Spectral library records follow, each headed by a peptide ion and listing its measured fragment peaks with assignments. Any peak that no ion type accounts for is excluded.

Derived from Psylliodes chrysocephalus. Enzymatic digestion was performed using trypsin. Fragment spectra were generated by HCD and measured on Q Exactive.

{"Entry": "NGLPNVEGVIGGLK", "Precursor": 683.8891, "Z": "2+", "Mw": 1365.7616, "msms": [[129.102, 2, "y1-H2O"], [130.086, 2, "y1-NH3"], [144.077, 8, "a2"], [147.113, 5, "y1"], [172.072, 73, "b2"], [184.107, 3, "PN-CO internal"], [212.103, 24, "PN internal"], [257.160, 7, "a3"], [267.145, 7, "b3-H2O"], [268.129, 17, "b3-NH3"], [285.156, 73, "b3"], [311.171, 12, "PNV internal"], [317.219, 2, "y3"], [374.239, 12, "y4"], [440.216, 6, "PNVE internal"], [479.224, 3, "b5-NH3"], [487.324, 12, "y5"], [497.238, 2, "PNVEG internal"], [532.809, 2, "y11-H2O++"], [533.300, 5, "y11-NH3++"], [541.814, 54, "y11++"], [578.295, 2, "b6-NH3"], [586.391, 2, "y6"], [596.303, 8, "PNVEGV internal"], [598.357, 2, "y12++"], [643.414, 20, "y7"], [754.448, 2, "y8-H2O"], [772.457, 23, "y8"], [871.525, 14, "y9"], [985.567, 12, "y10"], [1064.609, 2, "y11-H2O"], [1065.593, 2, "y11-NH3"], [1082.620, 100, "y11"]]}
Chance of being right: 99%

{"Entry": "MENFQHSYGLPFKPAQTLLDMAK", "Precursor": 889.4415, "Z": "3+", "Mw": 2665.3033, "msms": [[201.122, 7, "y2-NH3"], [218.151, 8, "y2"], [261.091, 8, "b2"], [297.156, 5, "PAQ internal"], [349.191, 13, "y3"], [373.223, 29, "PFK internal"], [375.133, 12, "b3"], [391.161, 100, "ENF internal"], [464.216, 8, "y4"], [522.193, 8, "b4"], [544.296, 17, "y10++"], [577.304, 7, "y5"], [608.345, 12, "y11++"], [650.263, 5, "b5"], [730.405, 16, "y13++"], [787.312, 9, "b6"], [791.432, 10, "y7"], [802.751, 8, "y21+++"], [874.352, 8, "b7"], [883.777, 5, "precursor-NH3+++"], [896.983, 5, "y16++"], [919.481, 5, "y8"], [940.502, 12, "y17++"], [990.532, 8, "y9"], [1009.032, 15, "y18++"], [1037.411, 6, "b8"], [1064.549, 5, "y19-NH3++"], [1069.571, 5, "y10-H2O"], [1087.583, 84, "y10"], [1094.429, 17, "b9"], [1159.570, 10, "b20++"], [1179.522, 8, "a10"], [1190.499, 5, "b10-NH3"], [1207.518, 53, "b10"], [1215.678, 6, "y11"], [1451.635, 13, "b12"], [1459.805, 10, "y13"], [1579.725, 5, "b13"]]}
Chance of being right: 99%